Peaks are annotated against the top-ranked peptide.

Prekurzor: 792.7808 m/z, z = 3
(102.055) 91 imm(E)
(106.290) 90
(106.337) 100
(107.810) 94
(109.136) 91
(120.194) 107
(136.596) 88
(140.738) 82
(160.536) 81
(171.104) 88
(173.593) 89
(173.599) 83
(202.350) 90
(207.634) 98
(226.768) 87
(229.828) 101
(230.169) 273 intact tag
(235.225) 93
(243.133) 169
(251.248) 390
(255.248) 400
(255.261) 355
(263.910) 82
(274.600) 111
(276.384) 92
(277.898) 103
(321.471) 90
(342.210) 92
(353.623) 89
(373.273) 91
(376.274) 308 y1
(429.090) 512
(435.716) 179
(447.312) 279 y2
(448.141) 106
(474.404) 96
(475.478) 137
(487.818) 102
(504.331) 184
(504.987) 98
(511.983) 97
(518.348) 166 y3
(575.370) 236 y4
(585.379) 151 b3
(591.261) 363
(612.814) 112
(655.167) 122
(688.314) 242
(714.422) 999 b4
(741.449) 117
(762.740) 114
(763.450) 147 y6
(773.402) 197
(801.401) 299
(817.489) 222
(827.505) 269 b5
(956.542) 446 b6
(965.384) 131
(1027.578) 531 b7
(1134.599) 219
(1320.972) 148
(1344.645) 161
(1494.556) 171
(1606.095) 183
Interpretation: [TMT6plex]-ELLELEALSASVESTGAAK[TMT6plex]
Confidence: 99%
Calculated mass: 2375.3201 Da | Mass error: +0.2 ppm | Intensity explained: 33% | Bond coverage: 10 of 18 | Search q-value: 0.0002 | From protein: Major vault protein (A0A3Q2D114) | Position in protein: 727-745 | Order taken from the database: E1-L3, L8-E13, S14-T15

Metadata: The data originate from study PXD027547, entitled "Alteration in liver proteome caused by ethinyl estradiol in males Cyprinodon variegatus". The sample originates from Cyprinodon variegatus. Conditions of this sample: run type: fraction series; material: liver; sex: male; TMT mix: 5 ethinyl estradiol 100 ng/L pools and 5 solvent control (DMSO) pools; time: 7 days exposure. The proteins underwent trypsin digestion. The data come from LTQ Orbitrap Elite.